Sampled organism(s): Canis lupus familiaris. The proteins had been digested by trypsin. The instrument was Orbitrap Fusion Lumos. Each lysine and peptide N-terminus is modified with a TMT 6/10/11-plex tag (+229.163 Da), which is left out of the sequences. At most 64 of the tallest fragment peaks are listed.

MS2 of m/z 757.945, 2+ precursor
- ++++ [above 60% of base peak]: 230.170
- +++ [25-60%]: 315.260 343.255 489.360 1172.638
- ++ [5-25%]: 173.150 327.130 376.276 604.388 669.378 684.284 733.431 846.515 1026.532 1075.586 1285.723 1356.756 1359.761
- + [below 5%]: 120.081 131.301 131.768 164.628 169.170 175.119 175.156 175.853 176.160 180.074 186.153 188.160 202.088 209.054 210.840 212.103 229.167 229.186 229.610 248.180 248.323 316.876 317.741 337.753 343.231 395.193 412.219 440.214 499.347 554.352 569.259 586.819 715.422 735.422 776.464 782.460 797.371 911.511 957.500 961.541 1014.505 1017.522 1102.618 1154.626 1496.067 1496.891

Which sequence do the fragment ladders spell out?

The neutral mass of the precursor (m/z 757.945, 2+) is 1513.875 Da.

y series, read from the C-terminus, beginning at water plus a proton (19.018):
y1 376.276: +357.258 = K(+229.16)
y2 489.360: +113.084 = L/I
y3 604.388: +115.028 = D
y4 733.431: +129.043 = E
y5 846.515: +113.084 = L/I
y6 961.541: +115.026 = D
y7 1075.586: +114.045 = N
y8 1172.638: +97.052 = P
Gap from the last y ion to MH+: 342.24 = L/I with the terminal +229.16

For the b series, read from the N-terminus and start from a proton (1.007):
b1 343.255: +342.248 = L/I with the terminal +229.16
b3 554.352: +211.097 = a gap that fits N + P (order open)
b4 669.378: +115.026 = D
b5 782.460: +113.082 = L/I
b6 911.511: +129.051 = E
b7 1026.532: +115.021 = D
From: last b ion; to: whole peptide (MH+ - H2O); difference: 470.34 = a gap that fits K(+229.16) + L/I (order open)

The match is the peptide LPNDLEDLK. Its calculated mass is 1513.876 Da. The ladders do not distinguish L from I.

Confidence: secure
Ions assigned: intact tag 230.170 | y8 1172.638 | b1 343.255 | y2 489.360 | a1 315.260 | y1 376.276 | b4 669.378 | y5 846.515 | b7 1026.532 | y3 604.388 | y4 733.431 | int. PND 327.130 | int. PNDLED 684.284 | y7 1075.586 | int. PNDL 440.214 | y6 961.541 | b6 911.511 | y8-H2O 1154.626 | int. PNDLE 569.259 | b5 782.460 | int. PN 212.103 | y8++ 586.819 | y4-H2O 715.422 | b3 554.352